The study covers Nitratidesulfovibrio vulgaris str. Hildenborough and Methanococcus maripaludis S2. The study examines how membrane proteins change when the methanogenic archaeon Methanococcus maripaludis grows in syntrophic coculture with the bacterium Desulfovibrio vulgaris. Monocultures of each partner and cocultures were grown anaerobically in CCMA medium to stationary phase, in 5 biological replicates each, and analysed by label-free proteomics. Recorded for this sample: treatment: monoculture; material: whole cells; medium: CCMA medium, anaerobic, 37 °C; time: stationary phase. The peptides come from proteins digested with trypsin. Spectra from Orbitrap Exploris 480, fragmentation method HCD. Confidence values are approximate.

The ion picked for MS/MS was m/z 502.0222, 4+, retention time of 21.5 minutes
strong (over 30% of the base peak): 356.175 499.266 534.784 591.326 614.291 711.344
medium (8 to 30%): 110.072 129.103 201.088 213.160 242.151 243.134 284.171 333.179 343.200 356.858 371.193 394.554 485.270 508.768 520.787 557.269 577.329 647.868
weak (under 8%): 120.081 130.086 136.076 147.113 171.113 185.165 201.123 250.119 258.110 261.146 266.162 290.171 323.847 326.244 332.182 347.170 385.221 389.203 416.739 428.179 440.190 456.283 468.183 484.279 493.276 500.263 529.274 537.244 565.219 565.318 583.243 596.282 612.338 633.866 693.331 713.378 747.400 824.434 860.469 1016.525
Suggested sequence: RKEDAIFHALLPGGSEHK - 99%
PTMs: none | Theoretical neutral mass: 2004.0541 Da | Explained intensity: 64% | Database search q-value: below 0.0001 | From protein: Anhydromevalonate phosphate decarboxylase (MMP1288, Q6LXR1) | Residues: 263-280 | Species: Methanococcus maripaludis | Precursor neutral mass: 2004.060 Da | Stretches of unproven order: R1-D4, A5-F7, G14-E16
Labelled peaks:
- imm H, 110.072
- imm F, 120.081
- y1-H2O, 129.103
- y1-NH3, 130.086
- y1, 147.113
- y2-H2O, 266.162
- y2, 284.171
- b8(3+), 333.179
- y7-H2O(2+), 347.170
- y7(2+), 356.175
- b9(3+), 356.858
- b10(3+), 394.554
- int(PGGSE), 428.179
- b8(2+), 499.266
- b4, 529.274
- b9(2+), 534.784
- y5, 557.269
- b10(2+), 591.326
- y6-H2O, 596.282
- y6, 614.291
- b11(2+), 647.868
- y7-H2O, 693.331
- y7, 711.344
- y8, 824.434
- b7, 860.469